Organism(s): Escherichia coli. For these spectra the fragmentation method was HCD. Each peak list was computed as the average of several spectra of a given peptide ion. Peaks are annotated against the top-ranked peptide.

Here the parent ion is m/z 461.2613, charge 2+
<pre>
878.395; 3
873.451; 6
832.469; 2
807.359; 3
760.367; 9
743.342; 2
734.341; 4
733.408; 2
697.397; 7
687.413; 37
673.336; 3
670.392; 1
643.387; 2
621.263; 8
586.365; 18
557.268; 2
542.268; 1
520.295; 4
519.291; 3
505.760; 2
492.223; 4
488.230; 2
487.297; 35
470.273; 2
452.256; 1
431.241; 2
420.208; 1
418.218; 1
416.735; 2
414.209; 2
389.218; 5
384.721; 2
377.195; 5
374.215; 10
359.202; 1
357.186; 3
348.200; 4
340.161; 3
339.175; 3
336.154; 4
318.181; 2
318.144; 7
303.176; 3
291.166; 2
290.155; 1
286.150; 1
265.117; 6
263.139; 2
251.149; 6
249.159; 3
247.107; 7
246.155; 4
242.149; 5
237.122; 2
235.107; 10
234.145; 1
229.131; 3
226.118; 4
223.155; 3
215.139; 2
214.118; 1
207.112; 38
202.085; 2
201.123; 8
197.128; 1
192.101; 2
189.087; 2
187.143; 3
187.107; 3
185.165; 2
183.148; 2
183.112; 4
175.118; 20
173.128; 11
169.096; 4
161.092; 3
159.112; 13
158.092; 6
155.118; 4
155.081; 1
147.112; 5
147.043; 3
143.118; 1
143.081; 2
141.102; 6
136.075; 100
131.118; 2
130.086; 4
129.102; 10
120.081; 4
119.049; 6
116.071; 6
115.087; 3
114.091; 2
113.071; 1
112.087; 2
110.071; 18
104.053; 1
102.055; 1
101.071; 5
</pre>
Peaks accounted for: imm(Y) (136.075), a2 (207.112), y6 (687.413), y4 (487.297), y1 (175.118), y5 (586.365), internal TV-CO (173.128), y3 (374.215), b2 (235.107), internal TV (201.123), b3-H2O (318.144), internal YT-H2O (247.107), internal YT (265.117), y1-NH3 (158.092), internal IQ (242.149), imm(Q) (101.071), internal TV-H2O (183.112), y2 (246.155), b3 (336.154), y3-NH3 (357.186), y2-NH3 (229.131), imm(R-NH3) (112.087), y4-NH3 (470.273), y7-H2O^2 (416.735), internal YT-CO (237.122), y7-H2O (832.469), parent-H2O^2 (452.256), y6-NH3 (670.392)
Best hit: AYTVIQAR - 99%
Modifications: none
Monoisotopic mass: 920.5080 Da
Explained intensity: 59%
Backbone bonds with an ion: 6 of 7
Species: Escherichia coli
Stretches of unproven order: A1-Y2